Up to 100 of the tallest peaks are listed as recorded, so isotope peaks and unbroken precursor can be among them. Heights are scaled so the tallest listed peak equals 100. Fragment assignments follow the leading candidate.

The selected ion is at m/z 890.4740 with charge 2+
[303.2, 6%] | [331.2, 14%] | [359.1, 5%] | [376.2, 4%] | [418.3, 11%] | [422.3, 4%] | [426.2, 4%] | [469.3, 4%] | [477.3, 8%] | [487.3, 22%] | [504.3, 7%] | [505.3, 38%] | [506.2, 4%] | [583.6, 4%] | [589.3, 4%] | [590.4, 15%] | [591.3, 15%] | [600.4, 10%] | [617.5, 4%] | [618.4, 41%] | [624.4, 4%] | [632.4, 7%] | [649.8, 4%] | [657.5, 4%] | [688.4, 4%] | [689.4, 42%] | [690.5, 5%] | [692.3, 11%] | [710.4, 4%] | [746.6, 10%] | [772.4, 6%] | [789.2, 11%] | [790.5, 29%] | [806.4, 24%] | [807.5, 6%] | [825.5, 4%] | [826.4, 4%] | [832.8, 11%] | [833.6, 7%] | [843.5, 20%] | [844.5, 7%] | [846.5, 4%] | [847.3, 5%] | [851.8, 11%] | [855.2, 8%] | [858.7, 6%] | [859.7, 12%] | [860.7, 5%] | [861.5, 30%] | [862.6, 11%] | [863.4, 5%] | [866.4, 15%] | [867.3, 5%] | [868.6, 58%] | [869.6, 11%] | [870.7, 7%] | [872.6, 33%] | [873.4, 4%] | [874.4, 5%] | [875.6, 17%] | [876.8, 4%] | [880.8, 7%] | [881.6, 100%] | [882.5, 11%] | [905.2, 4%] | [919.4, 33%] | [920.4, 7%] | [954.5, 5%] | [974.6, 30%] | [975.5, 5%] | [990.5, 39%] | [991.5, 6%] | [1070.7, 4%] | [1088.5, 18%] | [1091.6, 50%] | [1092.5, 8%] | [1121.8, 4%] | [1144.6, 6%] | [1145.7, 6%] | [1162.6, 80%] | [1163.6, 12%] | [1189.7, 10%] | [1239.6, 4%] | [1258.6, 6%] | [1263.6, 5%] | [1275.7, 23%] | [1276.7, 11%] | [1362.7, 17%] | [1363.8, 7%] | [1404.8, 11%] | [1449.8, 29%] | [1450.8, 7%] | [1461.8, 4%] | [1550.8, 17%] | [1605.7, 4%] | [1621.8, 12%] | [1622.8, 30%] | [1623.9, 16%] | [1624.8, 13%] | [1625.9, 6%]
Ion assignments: 303.2 = a(1), 331.2 = b(1), 359.1 = y(4)-NH3, 376.2 = y(4), 418.3 = b(2), 477.3 = a(3), 487.3 = b(3)-H2O or y(6)-NH3, 504.3 = y(6), 505.3 = b(3), 506.2 = b(3) M+1, 590.4 = a(4), 591.3 = y(7), 600.4 = b(4)-H2O, 618.4 = b(4), 689.4 = b(5), 690.5 = b(5) M+1, 692.3 = y(8), 772.4 = b(6)-H2O, 790.5 = b(6), 806.4 = y(9), 807.5 = y(9) M+1, 843.5 = b(7)-H2O, 861.5 = b(7), 862.6 = b(7) M+1, 881.6 = parent-H2O++, 919.4 = y(10), 920.4 = y(10) M+1, 974.6 = b(8), 975.5 = b(8) M+1, 990.5 = y(11), 991.5 = y(11) M+1, 1070.7 = b(9)-H2O, 1088.5 = b(9), 1091.6 = y(12), 1092.5 = y(12) M+1, 1144.6 = y(13)-H2O, 1162.6 = y(13), 1163.6 = y(13) M+1, 1189.7 = b(10), 1275.7 = y(14), 1276.7 = b(11), 1362.7 = y(15), 1363.8 = y(15) M+1, 1404.8 = b(13), 1449.8 = y(16), 1450.8 = y(16) M+1, 1461.8 = b(14), 1605.7 = b(16)
Peptide matches:
* (+229.16)-TSSIATALNTSGAGGSR [high]
Modified residues: a TMT 6/10/11-plex tag on the N-terminus
Elemental formula: C69[13C]4H127N22[15N]O28
Intensity explained: 66%
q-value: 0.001
Residues the ladder does not order: G12-A13, G15-S16

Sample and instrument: Species: Homo sapiens. Peptides were generated by digestion with trypsin. Acquisition details: instrument Orbitrap Fusion, fragmentation CID. Fragments were measured at unit resolution, so match them within 0.5 m/z.